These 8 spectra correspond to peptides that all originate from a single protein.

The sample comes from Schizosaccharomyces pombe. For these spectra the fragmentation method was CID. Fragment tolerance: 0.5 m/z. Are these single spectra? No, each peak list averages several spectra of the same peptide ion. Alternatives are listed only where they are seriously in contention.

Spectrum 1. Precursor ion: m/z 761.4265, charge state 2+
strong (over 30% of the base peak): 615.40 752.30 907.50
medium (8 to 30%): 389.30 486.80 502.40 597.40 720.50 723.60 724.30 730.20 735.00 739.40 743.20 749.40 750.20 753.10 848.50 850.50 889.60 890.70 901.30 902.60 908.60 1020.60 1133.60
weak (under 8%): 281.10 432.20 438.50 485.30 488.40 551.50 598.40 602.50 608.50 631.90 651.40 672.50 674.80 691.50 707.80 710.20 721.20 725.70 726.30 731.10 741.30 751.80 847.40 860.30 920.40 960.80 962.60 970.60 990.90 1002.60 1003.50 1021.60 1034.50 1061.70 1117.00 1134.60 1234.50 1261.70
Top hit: M[Oxidation]LQLLGTFNTVLR
Match probability: 99%
Not ruled out: none found
Fragment assignments: 389.30 (b3) | 485.30 (b4-NH3) | 488.40 (y4) | 502.40 (b4) | 597.40 (b5-H2O) | 602.50 (y5) | 615.40 (b5) | 672.50 (b6) | 749.40 (y6) | 752.30 (prec-H2O++) | 850.50 (y7) | 889.60 (y8-H2O) | 890.70 (y8-H2O iso1) | 907.50 (y8) | 908.60 (y8 iso1) | 920.40 (b8) | 1002.60 (y9-H2O) | 1020.60 (y9) | 1021.60 (y9 iso1) | 1034.50 (b9) | 1133.60 (y10) | 1134.60 (y10 iso1) | 1261.70 (y11)

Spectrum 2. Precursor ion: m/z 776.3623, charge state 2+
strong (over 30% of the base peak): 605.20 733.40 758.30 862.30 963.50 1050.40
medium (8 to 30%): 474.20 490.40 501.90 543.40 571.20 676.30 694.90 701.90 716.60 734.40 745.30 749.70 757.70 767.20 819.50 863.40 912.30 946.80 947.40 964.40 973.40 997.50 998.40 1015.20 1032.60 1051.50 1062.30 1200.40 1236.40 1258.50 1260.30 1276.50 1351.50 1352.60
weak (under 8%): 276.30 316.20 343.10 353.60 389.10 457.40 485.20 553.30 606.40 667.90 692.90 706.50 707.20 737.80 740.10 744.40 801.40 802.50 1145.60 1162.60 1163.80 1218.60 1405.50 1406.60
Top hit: LSDWSTEQDTLEK
Match probability: 99%
Not ruled out: none found
Fragment assignments: 276.30 (y2) | 316.20 (b3) | 389.10 (y3) | 474.20 (a4) | 485.20 (b4-NH3) | 490.40 (y4) | 571.20 (b5-H2O) | 605.20 (y5) | 676.30 (y11++) | 733.40 (y6) | 734.40 (y6 iso1) | 767.20 (prec-H2O++) | 801.40 (b7-H2O) | 819.50 (b7) | 862.30 (y7) | 863.40 (y7 iso1) | 947.40 (b8) | 963.50 (y8) | 964.40 (y8 iso1) | 1050.40 (y9) | 1051.50 (y9 iso1) | 1062.30 (b9) | 1218.60 (y10-H2O) | 1236.40 (y10) | 1258.50 (b11-H2O) | 1276.50 (b11) | 1351.50 (y11) | 1352.60 (y11 iso1) | 1405.50 (b12) | 1406.60 (b12 iso1)

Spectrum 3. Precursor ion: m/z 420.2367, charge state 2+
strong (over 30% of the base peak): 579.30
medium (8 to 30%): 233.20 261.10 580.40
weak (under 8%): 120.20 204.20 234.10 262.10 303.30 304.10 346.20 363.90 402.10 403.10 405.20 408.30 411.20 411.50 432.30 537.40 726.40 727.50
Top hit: LFFEVGK
Match probability: 99%
Not ruled out: none found
Fragment assignments: 204.20 (y2) | 233.20 (a2) | 261.10 (b2) | 303.30 (y3) | 408.30 (b3) | 411.50 (prec-H2O++) | 432.30 (y4) | 537.40 (b4) | 579.30 (y5) | 580.40 (y5 iso1) | 726.40 (y6) | 727.50 (y6 iso1)

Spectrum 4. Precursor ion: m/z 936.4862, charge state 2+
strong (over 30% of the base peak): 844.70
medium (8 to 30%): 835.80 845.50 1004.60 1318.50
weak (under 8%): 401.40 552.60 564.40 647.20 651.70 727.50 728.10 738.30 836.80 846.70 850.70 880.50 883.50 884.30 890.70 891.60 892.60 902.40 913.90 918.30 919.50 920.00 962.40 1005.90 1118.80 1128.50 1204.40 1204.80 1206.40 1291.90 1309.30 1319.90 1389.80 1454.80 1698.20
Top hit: LAPNSANSLNYYYLLR
Match probability: 99%
Not ruled out: none found
Fragment assignments: 401.40 (y3) | 564.40 (y4) | 727.50 (y5) | 835.80 (y14-H2O++) | 844.70 (y14++) | 850.70 (b9-H2O) | 890.70 (y6) | 891.60 (y6 iso1) | 1004.60 (y7) | 1204.80 (y9) | 1318.50 (y10) | 1454.80 (b13-NH3)

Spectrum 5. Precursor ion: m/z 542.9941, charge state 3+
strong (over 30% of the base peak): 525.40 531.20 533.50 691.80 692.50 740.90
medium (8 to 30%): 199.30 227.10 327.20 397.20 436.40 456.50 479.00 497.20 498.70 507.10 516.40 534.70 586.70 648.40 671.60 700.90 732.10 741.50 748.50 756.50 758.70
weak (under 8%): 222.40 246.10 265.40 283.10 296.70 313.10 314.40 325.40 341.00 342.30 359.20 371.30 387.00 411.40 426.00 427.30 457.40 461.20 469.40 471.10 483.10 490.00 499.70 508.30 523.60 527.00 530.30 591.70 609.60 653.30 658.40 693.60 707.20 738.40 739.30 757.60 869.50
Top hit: LLSLLSELSNTPIVK
Match probability: 99%
Not ruled out: none found
Fragment assignments: 199.30 (a2) | 314.40 (b3) | 436.40 (y8++) | 456.50 (y4) | 457.40 (y4 iso1) | 479.00 (b9++) | 586.70 (b11++) | 609.60 (b6-H2O) | 671.60 (y6) | 691.80 (b13++) | 700.90 (y13++) | 732.10 (b14-H2O++) | 740.90 (b14++) | 756.50 (b7) | 758.70 (y7)

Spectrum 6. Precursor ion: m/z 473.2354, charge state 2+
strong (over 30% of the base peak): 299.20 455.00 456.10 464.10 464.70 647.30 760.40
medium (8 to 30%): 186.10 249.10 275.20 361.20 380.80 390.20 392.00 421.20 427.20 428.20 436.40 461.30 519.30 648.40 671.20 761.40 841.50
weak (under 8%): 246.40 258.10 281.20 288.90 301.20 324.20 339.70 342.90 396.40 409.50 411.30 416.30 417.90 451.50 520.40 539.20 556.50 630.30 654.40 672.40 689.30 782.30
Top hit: NALQEDQK
Match probability: 99%
Not ruled out: none found
Fragment assignments: 186.10 (b2) | 258.10 (y2-NH3) | 275.20 (y2) | 281.20 (b3-H2O) | 299.20 (b3) | 324.20 (y5++) | 380.80 (y6++) | 390.20 (y3) | 416.30 (y7++) | 427.20 (b4) | 464.10 (prec-H2O++) | 519.30 (y4) | 520.40 (y4 iso1) | 539.20 (b5-NH3) | 630.30 (y5-NH3) | 647.30 (y5) | 648.40 (y5 iso1) | 654.40 (b6-NH3) | 671.20 (b6) | 760.40 (y6) | 761.40 (y6 iso1) | 782.30 (b7-NH3)

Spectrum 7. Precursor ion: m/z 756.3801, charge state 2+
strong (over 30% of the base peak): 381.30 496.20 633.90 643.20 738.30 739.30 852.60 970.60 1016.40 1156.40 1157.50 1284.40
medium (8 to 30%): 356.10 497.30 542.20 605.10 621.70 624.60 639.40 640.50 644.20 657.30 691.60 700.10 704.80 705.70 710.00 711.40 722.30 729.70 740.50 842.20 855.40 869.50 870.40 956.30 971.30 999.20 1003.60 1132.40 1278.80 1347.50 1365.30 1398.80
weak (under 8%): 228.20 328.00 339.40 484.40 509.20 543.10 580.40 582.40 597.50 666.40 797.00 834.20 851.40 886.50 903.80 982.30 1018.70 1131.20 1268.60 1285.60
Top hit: LNQWDVLFDFSK
Match probability: 99%
Not ruled out: none found
Fragment assignments: 228.20 (b2) | 328.00 (a3) | 356.10 (b3) | 381.30 (y3) | 496.20 (y4) | 497.30 (y4 iso1) | 542.20 (b4) | 543.10 (b4 iso1) | 633.90 (y10-H2O++) | 639.40 (b5-H2O) | 640.50 (b5-H2O iso1) | 643.20 (y5) | 644.20 (y5 iso1) | 657.30 (b5) | 700.10 (y11++) | 738.30 (b6-H2O) | 739.30 (b6-NH3 or y6-NH3) | 851.40 (b7-H2O) | 855.40 (y7) | 869.50 (b7) | 870.40 (b7 iso1) | 970.60 (y8) | 1016.40 (b8) | 1156.40 (y9) | 1157.50 (y9 iso1) | 1278.80 (b10) | 1284.40 (y10) | 1285.60 (y10 iso1) | 1347.50 (b11-H2O) | 1398.80 (y11)

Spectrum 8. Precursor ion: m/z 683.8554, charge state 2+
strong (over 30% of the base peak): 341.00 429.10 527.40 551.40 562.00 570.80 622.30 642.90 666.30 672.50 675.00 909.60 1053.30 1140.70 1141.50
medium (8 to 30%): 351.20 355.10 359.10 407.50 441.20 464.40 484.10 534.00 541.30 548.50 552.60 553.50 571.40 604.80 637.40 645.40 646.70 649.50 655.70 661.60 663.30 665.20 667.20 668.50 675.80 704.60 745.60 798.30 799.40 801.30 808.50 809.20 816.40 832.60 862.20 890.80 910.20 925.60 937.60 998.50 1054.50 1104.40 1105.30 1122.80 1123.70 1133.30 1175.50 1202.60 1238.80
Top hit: LLSSGTWASLGM[Oxidation]K
Match probability: 99%
Not ruled out: none found
Fragment assignments: 351.20 (y3) | 464.40 (y4) | 484.10 (y9++) | 527.40 (y10++) | 541.30 (b6-H2O) | 551.40 (y5) | 552.60 (y5 iso1) | 570.80 (y11++) | 622.30 (y6) | 675.00 (prec-H2O++) | 745.60 (b7) | 808.50 (y7) | 816.40 (b8) | 909.60 (y8) | 1053.30 (y10) | 1054.50 (y10 iso1) | 1140.70 (y11) | 1141.50 (y11 iso1) | 1202.60 (b12-H2O)

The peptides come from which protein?
NuA4 acetyltransferase complex subunit Tra2 (tra2, Q10064).